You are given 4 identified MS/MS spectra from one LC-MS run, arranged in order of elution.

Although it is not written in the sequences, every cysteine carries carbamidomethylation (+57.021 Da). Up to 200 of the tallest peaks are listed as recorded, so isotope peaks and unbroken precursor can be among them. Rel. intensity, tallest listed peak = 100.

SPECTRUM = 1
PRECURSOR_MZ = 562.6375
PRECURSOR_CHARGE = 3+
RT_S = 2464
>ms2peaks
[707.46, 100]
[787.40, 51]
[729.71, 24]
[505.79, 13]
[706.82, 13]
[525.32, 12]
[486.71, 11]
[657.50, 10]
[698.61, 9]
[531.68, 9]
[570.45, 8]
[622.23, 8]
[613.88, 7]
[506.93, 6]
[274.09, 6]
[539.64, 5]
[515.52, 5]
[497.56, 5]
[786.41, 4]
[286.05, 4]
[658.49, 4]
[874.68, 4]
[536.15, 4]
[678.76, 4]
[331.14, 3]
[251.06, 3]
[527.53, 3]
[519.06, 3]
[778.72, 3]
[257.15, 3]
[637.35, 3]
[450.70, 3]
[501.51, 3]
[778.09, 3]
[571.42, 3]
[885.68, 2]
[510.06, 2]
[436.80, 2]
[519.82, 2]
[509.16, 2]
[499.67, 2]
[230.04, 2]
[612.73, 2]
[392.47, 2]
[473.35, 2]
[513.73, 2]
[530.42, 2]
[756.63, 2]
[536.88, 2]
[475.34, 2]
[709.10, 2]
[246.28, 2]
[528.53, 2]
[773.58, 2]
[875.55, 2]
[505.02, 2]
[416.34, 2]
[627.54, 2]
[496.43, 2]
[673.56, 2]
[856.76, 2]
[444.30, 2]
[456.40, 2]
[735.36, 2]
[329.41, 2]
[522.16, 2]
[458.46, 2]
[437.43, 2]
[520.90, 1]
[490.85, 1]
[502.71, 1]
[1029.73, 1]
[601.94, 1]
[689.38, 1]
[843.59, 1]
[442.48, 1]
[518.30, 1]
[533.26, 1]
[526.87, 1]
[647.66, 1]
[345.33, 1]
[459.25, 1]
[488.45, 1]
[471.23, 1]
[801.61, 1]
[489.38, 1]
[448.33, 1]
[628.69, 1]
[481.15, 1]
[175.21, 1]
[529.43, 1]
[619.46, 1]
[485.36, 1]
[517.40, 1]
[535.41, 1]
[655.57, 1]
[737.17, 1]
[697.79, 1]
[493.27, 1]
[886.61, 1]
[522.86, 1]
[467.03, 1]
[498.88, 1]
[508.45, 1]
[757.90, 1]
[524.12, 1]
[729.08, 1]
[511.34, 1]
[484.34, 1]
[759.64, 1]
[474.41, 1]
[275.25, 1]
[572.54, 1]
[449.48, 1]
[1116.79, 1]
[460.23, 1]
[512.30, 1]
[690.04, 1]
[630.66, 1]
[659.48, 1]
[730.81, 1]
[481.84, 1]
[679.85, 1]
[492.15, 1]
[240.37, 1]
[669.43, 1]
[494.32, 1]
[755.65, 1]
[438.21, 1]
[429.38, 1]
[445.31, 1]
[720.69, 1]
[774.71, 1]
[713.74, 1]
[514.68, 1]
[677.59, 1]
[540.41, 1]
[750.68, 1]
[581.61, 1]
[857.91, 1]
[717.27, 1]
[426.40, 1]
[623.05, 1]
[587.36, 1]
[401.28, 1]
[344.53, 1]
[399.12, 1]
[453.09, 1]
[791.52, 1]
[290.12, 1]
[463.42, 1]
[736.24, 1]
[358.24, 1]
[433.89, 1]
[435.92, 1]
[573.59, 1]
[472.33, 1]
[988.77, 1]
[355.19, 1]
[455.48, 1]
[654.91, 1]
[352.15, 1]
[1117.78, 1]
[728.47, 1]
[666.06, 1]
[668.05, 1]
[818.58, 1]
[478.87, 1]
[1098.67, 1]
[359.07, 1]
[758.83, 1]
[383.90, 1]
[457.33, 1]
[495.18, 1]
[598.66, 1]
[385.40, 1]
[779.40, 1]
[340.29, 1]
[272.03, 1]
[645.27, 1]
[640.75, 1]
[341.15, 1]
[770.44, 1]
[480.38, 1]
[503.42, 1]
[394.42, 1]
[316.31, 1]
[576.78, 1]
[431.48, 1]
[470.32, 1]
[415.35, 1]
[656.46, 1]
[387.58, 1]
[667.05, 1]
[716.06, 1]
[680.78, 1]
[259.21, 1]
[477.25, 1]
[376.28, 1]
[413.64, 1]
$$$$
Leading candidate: ICGLQTKVESPQGLR
Confidence: 99%
Fragment annotation:
m/z 473.35: y4+
m/z 570.45: y5+
m/z 657.50: y6+
m/z 786.41: y7+
m/z 706.82: y13++
m/z 787.40: y14++
m/z 525.32: y14+++
m/z 274.09: b2+
m/z 331.14: b3+
m/z 450.70: b8++
m/z 756.63: b14++
m/z 698.61: y13-NH3++
m/z 571.42: y5+ M+1
m/z 658.49: y6+ M+1

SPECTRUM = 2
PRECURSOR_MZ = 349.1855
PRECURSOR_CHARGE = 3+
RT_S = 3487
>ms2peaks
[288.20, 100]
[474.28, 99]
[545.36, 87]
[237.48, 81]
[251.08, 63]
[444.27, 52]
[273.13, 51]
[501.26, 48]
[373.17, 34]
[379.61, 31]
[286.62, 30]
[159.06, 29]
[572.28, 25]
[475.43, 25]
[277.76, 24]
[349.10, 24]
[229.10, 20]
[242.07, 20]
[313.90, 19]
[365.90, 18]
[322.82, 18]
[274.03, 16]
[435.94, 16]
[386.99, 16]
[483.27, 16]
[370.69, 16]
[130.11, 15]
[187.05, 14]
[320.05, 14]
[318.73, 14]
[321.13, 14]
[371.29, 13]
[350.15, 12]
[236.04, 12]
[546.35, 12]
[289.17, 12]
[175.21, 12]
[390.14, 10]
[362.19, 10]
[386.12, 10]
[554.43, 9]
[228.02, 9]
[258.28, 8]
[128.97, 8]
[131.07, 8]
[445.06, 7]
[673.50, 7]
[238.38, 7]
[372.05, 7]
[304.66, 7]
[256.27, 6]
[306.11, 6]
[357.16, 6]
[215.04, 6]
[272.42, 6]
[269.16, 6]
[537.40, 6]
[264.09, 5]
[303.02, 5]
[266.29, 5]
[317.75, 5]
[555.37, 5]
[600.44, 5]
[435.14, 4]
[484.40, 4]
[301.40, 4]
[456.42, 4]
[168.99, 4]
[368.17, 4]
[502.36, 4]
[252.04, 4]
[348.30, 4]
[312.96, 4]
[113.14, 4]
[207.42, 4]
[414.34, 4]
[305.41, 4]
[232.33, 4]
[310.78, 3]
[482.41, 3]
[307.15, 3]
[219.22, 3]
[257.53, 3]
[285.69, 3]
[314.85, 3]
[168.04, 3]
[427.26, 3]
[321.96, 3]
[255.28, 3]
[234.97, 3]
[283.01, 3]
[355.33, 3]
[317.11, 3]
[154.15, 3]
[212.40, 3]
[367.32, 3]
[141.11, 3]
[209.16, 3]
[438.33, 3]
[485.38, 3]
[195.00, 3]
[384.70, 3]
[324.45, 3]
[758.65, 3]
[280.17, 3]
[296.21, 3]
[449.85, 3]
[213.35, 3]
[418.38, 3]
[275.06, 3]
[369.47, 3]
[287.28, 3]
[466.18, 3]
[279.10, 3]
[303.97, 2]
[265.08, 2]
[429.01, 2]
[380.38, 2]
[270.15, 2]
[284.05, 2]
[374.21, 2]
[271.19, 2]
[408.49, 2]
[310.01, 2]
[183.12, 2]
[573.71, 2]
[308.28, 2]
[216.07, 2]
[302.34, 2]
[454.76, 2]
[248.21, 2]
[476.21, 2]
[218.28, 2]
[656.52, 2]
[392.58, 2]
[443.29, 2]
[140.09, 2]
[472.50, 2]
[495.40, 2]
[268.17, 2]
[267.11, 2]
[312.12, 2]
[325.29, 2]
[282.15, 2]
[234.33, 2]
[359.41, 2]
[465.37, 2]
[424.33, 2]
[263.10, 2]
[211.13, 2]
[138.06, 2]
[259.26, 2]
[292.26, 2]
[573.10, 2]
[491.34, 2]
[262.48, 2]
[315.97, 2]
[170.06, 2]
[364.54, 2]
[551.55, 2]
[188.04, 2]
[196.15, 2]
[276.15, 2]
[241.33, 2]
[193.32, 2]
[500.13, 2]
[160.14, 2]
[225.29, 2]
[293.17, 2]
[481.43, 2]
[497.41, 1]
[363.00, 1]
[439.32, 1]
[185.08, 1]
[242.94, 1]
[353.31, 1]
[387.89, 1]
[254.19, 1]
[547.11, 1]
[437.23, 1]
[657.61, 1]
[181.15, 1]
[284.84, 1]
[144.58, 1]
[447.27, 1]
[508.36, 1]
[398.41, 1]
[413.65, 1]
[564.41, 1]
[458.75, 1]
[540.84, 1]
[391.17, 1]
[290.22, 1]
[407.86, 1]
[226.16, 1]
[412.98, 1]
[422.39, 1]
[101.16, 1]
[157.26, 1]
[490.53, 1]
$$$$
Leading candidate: GTDVQAWIR
Confidence: 99%
Fragment annotation:
m/z 175.21: y1+
m/z 288.20: y2+
m/z 474.28: y3+
m/z 545.36: y4+
m/z 273.13: y4++
m/z 386.99: y6++
m/z 444.27: y7++
m/z 373.17: b4+
m/z 187.05: b4++
m/z 501.26: b5+
m/z 251.08: b5++
m/z 572.28: b6+
m/z 286.62: b6++
m/z 379.61: b7++
m/z 483.27: b5-H2O+
m/z 242.07: b5-H2O++
m/z 277.76: b6-H2O++
m/z 370.69: b7-H2O++
m/z 374.21: b4+ M+1
m/z 475.43: y3+ M+1
m/z 484.40: b5-H2O+ M+1
m/z 502.36: b5+ M+1
m/z 546.35: y4+ M+1
m/z 573.10: b6+ M+1

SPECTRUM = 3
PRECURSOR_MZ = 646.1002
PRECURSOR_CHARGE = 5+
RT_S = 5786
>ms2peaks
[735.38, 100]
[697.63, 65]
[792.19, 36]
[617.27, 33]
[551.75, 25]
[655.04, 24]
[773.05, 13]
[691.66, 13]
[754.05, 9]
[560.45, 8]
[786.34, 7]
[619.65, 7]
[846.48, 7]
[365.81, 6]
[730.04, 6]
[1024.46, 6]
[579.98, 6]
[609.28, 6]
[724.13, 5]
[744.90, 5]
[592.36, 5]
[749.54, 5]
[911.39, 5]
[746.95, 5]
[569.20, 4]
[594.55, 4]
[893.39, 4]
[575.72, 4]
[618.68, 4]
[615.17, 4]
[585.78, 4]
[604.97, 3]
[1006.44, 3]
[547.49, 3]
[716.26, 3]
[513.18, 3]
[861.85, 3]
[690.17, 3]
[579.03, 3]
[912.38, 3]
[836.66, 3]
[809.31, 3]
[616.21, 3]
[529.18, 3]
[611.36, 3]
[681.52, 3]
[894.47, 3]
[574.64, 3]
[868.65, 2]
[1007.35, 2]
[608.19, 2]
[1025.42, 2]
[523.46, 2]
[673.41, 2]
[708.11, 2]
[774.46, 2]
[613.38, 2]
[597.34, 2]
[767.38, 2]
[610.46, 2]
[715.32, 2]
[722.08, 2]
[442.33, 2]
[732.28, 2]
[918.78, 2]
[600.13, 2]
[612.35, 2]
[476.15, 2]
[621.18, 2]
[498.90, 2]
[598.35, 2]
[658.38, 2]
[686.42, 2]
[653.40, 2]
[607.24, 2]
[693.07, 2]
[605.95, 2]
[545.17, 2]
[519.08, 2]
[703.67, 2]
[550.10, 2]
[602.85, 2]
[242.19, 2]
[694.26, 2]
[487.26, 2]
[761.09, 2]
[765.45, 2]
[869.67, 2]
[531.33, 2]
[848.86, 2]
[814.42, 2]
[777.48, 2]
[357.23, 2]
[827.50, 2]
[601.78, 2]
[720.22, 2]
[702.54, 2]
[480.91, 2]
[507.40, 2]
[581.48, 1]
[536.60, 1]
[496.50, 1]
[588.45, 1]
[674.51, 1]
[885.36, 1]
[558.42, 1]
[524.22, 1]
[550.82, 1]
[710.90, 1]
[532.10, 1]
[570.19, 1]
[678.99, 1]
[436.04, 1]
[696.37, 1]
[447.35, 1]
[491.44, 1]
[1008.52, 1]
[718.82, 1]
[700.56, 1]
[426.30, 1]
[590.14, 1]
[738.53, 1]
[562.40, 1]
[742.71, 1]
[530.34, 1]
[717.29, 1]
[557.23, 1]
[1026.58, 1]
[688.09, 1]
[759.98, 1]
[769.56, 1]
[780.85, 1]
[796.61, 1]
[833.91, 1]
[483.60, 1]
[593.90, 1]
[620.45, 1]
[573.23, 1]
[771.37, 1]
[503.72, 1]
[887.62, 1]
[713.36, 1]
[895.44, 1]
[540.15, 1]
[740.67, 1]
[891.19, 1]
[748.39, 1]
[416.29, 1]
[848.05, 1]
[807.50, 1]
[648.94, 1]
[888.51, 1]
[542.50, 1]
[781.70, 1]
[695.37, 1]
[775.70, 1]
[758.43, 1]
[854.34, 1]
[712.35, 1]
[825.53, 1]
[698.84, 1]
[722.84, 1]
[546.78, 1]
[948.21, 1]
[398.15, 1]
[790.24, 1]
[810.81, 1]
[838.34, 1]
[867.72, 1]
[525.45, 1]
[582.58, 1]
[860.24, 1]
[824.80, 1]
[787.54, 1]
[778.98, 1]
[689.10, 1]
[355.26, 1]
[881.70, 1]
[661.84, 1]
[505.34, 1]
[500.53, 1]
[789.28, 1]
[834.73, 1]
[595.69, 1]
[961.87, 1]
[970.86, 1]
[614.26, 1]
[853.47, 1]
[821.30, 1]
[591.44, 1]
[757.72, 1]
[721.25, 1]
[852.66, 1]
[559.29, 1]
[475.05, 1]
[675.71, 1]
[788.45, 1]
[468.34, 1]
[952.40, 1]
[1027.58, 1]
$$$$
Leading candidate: NTDGSTDYGILQINSRWWCNDGRTPGSR
Confidence: 98%
Fragment annotation:
m/z 617.27: y15+++
m/z 655.04: y16+++
m/z 697.63: y17+++
m/z 735.38: y18+++
m/z 773.05: y19+++
m/z 792.19: y20+++
m/z 911.39: b9+
m/z 1024.46: b10+
m/z 893.39: b9-H2O+
m/z 894.47: b9-H2O+ M+1
m/z 912.38: b9+ M+1
m/z 1025.42: b10+ M+1

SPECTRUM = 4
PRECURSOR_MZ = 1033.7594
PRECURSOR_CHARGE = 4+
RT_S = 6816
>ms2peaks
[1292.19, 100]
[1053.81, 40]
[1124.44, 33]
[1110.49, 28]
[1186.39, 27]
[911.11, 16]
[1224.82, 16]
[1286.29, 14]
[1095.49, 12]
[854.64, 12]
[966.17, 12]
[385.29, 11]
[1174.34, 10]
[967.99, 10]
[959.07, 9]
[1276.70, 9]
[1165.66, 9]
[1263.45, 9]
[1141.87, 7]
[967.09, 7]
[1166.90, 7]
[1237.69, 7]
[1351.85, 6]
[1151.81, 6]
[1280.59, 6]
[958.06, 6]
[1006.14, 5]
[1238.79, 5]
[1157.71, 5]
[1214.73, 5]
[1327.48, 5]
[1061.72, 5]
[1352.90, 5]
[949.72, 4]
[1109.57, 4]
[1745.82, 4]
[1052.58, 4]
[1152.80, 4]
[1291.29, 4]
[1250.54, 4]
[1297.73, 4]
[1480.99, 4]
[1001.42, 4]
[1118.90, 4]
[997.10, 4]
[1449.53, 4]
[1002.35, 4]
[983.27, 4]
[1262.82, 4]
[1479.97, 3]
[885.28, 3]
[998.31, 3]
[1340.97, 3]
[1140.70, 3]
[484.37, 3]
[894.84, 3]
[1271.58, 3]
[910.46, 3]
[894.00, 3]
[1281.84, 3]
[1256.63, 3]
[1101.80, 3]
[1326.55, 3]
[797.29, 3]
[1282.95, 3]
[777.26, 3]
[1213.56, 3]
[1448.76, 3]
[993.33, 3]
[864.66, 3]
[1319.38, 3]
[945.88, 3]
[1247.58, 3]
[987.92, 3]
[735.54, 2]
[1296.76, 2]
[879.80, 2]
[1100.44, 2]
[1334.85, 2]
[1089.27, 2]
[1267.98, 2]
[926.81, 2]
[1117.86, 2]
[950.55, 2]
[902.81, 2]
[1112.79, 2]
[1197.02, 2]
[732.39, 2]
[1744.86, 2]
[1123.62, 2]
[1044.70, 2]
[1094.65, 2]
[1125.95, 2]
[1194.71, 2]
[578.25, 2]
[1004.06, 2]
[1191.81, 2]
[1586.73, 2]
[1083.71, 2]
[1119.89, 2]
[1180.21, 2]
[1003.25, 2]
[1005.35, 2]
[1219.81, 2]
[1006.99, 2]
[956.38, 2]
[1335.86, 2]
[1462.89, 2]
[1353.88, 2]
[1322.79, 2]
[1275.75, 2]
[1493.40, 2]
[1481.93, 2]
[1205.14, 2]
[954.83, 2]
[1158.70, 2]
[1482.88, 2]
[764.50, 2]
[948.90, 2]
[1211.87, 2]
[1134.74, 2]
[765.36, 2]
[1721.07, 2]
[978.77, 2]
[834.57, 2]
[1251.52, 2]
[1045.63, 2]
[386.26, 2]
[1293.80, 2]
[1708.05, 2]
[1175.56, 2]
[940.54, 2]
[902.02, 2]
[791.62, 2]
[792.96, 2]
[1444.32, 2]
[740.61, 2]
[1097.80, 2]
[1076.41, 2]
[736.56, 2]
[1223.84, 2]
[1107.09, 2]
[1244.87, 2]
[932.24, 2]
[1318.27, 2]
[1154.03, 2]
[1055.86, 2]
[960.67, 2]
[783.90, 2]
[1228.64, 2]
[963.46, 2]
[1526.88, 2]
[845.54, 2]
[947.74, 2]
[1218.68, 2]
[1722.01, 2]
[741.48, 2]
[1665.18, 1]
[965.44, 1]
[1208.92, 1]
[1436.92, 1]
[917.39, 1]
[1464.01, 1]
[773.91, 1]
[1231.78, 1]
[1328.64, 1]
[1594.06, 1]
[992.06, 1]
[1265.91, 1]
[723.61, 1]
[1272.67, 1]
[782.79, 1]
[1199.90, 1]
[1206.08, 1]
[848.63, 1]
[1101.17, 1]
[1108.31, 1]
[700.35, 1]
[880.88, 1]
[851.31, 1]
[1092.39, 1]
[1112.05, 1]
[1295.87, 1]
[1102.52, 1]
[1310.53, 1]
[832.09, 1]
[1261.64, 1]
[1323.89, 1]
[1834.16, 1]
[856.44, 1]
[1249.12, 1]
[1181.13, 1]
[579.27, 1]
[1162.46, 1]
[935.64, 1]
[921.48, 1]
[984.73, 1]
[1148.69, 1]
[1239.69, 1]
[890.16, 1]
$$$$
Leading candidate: LM[Oxidation]SDDWSTERPFTGFQLGDILNIQAEVSTENHVPLR
Confidence: 98%
Fragment annotation:
m/z 385.29: y3+
m/z 484.37: y4+
m/z 735.54: y6+
m/z 864.66: y7+
m/z 1052.58: y9+
m/z 1151.81: y10+
m/z 1351.85: y12+
m/z 1479.97: y13+
m/z 1326.55: y24++
m/z 966.17: y26+++
m/z 578.25: b5+
m/z 1237.69: b10+
m/z 1276.70: b34-H2O+++ or b34-NH3+++
m/z 386.26: y3+ M+1
m/z 1152.80: y10+ M+1
m/z 1238.79: b10+ M+1
m/z 1352.90: y12+ M+1
m/z 1480.99: y13+ M+1

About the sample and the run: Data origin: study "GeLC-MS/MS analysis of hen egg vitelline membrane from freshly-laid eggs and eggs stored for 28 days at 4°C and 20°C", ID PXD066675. The analysed material came from Gallus gallus. Sample conditions: strain: Lohmann Tradition laying hens; material: egg vitelline membrane; time: 28 days storage; treatment: storage at 20 °C. The digest was prepared with trypsin. Data were collected on LTQ Orbitrap Velos. MS2 resolution: low (0.5 m/z tolerance).